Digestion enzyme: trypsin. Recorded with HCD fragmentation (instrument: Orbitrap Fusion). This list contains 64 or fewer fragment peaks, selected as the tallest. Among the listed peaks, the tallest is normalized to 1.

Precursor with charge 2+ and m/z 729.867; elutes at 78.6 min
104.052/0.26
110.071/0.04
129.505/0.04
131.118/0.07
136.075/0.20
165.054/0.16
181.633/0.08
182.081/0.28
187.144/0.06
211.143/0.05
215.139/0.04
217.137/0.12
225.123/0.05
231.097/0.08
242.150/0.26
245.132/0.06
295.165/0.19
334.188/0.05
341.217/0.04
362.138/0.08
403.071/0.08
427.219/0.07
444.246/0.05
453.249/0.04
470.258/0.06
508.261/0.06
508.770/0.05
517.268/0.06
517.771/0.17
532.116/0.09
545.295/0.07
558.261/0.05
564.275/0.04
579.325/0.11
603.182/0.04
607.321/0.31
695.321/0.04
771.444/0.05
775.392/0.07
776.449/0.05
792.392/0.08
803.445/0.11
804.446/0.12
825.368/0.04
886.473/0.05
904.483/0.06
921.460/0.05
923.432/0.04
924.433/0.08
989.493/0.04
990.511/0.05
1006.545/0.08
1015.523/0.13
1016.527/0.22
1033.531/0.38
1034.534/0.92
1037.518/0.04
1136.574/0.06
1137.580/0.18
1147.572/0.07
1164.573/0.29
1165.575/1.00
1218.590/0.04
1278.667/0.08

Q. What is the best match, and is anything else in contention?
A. IQVEHPVTEMIY
ID confidence: almost certain, 99%
Other possibilities: none in contention

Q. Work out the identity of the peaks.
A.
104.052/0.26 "imm M"
110.071/0.04 "imm H"
129.505/0.04 "unknown"
131.118/0.07 "unknown"
136.075/0.20 "imm Y"
165.054/0.16 "unknown"
181.633/0.08 "unknown"
182.081/0.28 "y1"
187.144/0.06 "unknown"
211.143/0.05 "unknown"
215.139/0.04 "unknown"
217.137/0.12 "unknown"
225.123/0.05 "b2-NH3"
231.097/0.08 "unknown"
242.150/0.26 "b2"
245.132/0.06 "unknown"
295.165/0.19 "y2"
334.188/0.05 "internal-HPV"
341.217/0.04 "b3"
362.138/0.08 "internal-TEM"
403.071/0.08 "unknown"
427.219/0.07 "internal-PVTE"
444.246/0.05 "unknown"
453.249/0.04 "unknown"
470.258/0.06 "b4"
508.261/0.06 "b9-H2O++"
508.770/0.05 "unknown"
517.268/0.06 "b9++"
517.771/0.17 "unknown"
532.116/0.09 "unknown"
545.295/0.07 "unknown"
558.261/0.05 "internal-PVTEM"
564.275/0.04 "unknown"
579.325/0.11 "a5"
603.182/0.04 "unknown"
607.321/0.31 "b5"
695.321/0.04 "unknown"
771.444/0.05 "unknown"
775.392/0.07 "unknown"
776.449/0.05 "unknown"
792.392/0.08 "unknown"
803.445/0.11 "b7"
804.446/0.12 "unknown"
825.368/0.04 "unknown"
886.473/0.05 "b8-H2O"
904.483/0.06 "b8"
921.460/0.05 "unknown"
923.432/0.04 "unknown"
924.433/0.08 "unknown"
989.493/0.04 "unknown"
990.511/0.05 "unknown"
1006.545/0.08 "unknown"
1015.523/0.13 "b9-H2O"
1016.527/0.22 "unknown"
1033.531/0.38 "b9"
1034.534/0.92 "unknown"
1037.518/0.04 "unknown"
1136.574/0.06 "a10"
1137.580/0.18 "unknown"
1147.572/0.07 "unknown"
1164.573/0.29 "b10"
1165.575/1.00 "unknown"
1218.590/0.04 "unknown"
1278.667/0.08 "unknown"

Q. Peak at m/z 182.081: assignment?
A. What appears at m/z 182.081 is y1, namely the last residue (Y), charge 1+.

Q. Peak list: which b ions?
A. b2, b3, b4, b5, b7, b8, b9 and b10.

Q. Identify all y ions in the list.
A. y1 and y2.